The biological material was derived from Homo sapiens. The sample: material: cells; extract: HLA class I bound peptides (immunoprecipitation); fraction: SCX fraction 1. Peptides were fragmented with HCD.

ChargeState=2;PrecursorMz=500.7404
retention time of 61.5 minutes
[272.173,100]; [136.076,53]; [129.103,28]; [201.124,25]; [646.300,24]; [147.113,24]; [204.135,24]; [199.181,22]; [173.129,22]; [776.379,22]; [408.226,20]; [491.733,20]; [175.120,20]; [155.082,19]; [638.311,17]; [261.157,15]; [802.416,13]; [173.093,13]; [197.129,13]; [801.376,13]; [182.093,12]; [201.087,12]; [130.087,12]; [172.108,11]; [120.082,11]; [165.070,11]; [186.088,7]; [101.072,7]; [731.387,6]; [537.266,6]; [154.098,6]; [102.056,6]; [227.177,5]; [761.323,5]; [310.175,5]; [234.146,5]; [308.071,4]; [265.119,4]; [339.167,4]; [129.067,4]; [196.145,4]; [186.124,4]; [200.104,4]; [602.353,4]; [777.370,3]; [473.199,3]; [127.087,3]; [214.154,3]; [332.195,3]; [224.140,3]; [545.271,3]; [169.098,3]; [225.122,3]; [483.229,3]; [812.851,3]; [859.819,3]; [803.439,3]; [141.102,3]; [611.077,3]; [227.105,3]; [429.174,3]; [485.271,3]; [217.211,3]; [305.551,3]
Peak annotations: 147.11 (y(1)); 204.14 (y(2)); 261.16 (y(3)); 408.23 (y(4)); 537.27 (y(5)); 638.31 (y(6)); 801.38 (y(7)); 200.10 (b(2)); 129.10 (y(1)-H2O); 130.09 (y(1)-NH3); 186.12 (y(2)-H2O); 182.09 (b(2)-H2O); 101.07 (a(1)); 172.11 (a(2)); 491.73 (prec-H2O++); 120.08 (imm(F)); 136.08 (imm(Y))
Possible identities:
1. QAYTQ(deam)FGGK: 99%
PTMs: deamidation on Q5
Calculated monoisotopic mass: 999.4662 Da
Intensity explained: 38%
Protein's organism: Homo sapiens
Measured neutral mass: 999.466 Da